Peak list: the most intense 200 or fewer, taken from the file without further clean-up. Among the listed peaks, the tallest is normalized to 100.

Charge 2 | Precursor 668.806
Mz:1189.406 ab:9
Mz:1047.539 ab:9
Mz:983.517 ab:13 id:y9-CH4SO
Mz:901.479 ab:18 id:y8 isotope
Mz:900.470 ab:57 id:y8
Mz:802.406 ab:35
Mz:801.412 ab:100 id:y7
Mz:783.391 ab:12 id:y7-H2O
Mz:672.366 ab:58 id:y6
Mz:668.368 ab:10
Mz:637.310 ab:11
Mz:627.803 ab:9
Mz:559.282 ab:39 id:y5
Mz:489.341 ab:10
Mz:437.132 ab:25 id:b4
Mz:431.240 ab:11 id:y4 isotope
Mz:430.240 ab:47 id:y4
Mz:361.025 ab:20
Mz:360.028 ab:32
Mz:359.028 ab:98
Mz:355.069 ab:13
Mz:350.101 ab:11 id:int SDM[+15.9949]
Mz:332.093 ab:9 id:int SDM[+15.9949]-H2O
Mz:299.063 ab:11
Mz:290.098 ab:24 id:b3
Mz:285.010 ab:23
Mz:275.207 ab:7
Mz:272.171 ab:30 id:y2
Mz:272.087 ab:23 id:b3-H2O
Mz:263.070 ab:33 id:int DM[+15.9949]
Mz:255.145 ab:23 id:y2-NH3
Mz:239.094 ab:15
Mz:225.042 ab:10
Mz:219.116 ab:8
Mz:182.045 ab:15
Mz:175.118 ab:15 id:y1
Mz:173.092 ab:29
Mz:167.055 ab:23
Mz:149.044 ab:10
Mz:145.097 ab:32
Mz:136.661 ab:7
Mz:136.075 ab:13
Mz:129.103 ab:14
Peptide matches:
1) SSDM[+15.9949]VELESAPR (confidence 0.99)
Theoretical neutral mass: 1335.5976 Da
Intensity explained: 54%
Organism: Salpingoeca rosetta
Measured neutral mass: 1335.597 Da
Stretches of unproven order: S1-D3, S9-A10

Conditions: Photoaffinity probe (7.5 µM) labelling with UV crosslinking, then click chemistry to biotin-TAMRA. Streptavidin enrichment with on-bead trypsin/Lys-C digestion, or in-gel digestion. Nano-LC on a 50 cm C18 column, DDA on Q Exactive Plus/HF. Digestion was done with trypsin.